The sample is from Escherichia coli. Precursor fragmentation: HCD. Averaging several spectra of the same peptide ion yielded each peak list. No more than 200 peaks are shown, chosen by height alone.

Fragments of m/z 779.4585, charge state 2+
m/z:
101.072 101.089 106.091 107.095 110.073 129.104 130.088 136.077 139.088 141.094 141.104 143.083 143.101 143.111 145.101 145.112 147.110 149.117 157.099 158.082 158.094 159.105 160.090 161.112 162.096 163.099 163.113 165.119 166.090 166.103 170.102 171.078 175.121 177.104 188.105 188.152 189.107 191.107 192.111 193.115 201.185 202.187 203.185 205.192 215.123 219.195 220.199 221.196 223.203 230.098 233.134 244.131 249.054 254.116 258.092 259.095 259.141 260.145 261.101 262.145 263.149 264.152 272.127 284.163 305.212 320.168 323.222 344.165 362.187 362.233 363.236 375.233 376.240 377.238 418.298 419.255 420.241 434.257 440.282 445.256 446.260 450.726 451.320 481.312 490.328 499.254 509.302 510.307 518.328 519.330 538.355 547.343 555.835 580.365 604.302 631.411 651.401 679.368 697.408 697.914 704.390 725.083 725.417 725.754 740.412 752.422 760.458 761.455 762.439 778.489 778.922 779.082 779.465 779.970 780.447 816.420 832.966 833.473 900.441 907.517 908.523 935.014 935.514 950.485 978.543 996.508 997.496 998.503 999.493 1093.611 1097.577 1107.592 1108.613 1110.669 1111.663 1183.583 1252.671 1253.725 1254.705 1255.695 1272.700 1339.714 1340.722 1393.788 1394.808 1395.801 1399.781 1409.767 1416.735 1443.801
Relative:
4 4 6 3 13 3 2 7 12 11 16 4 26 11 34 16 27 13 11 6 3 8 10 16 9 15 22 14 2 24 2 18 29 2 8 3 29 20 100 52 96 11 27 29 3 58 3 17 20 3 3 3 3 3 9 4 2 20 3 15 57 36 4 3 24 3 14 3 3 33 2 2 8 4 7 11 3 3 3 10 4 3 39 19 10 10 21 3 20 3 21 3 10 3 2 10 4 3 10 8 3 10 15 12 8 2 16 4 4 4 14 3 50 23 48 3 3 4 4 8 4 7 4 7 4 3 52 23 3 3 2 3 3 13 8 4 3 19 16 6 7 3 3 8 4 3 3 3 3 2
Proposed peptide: [iTRAQ8plex]-GGVIEFAEK[iTRAQ8plex], 0.90
Mods: an iTRAQ 8-plex tag on the N-terminus and an iTRAQ 8-plex tag on K9 | Calculated mass: 1556.9024 Da | Intensity explained: 17% | Cleavages seen: 8 of 8 | From protein: Transcription-repair-coupling factor (mfd, P30958) | Residues: 1084-1092 | Residues the ladder does not order: none
Peak assignments: 451.320 = y1+, 580.365 = y2+, 651.401 = y3+, 362.233 = b1+, 419.255 = b2+, 518.328 = b3+, 631.411 = b4+, 760.458 = b5+, 907.517 = b6+, 978.543 = b7+, 1107.592 = b8+, 780.447 = y4-H2O+, 490.328 = a3+, 779.465 = precursor++, 305.212 = intact tag, 363.236 = b1+ iso1, 519.330 = b3+ iso1, 761.455 = b5+ iso1, 779.970 = precursor++ iso1, 908.523 = b6+ iso1, 1108.613 = b8+ iso1